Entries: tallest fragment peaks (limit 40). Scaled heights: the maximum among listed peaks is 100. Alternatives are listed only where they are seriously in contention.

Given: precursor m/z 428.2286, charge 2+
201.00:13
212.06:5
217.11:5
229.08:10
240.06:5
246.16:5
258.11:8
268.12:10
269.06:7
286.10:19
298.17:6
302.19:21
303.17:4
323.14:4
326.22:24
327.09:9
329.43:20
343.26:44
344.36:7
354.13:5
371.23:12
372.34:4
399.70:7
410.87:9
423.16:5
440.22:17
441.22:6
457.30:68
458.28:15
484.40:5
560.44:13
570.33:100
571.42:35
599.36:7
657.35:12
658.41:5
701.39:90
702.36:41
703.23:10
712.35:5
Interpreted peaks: 229.08 = y4(2+) or y2-NH3, 246.16 = y2, 258.11 = a3, 268.12 = b3-H2O, 286.10 = b3, 326.22 = y3-NH3, 343.26 = y3, 371.23 = a4, 399.70 = y7(2+), 440.22 = y4-NH3, 441.22 = y4-NH3+i, 457.30 = y4, 458.28 = y4+i, 570.33 = y5, 571.42 = y5+i, 701.39 = y6, 702.36 = y6+i
Ranked matches:
#1 GPMLNPAR	99%
Modifications: none | Theoretical neutral mass: 854.4433 Da | Precursor error: -0.7 ppm | Explained intensity: 73% | Bonds covered: 6 of 7 | Residues the ladder does not order: A7-R8

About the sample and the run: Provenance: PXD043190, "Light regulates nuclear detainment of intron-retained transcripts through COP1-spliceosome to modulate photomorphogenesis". The analysed material came from Arabidopsis thaliana. The sample: genotype: DCS5 overexpression (YFP tag); treatment: immunoprecipitation bait DCS5 (YFP tag). The protease used was trypsin. Instrument: Orbitrap Fusion, HCD. Low-resolution MS/MS; allow 0.5 m/z on fragment masses.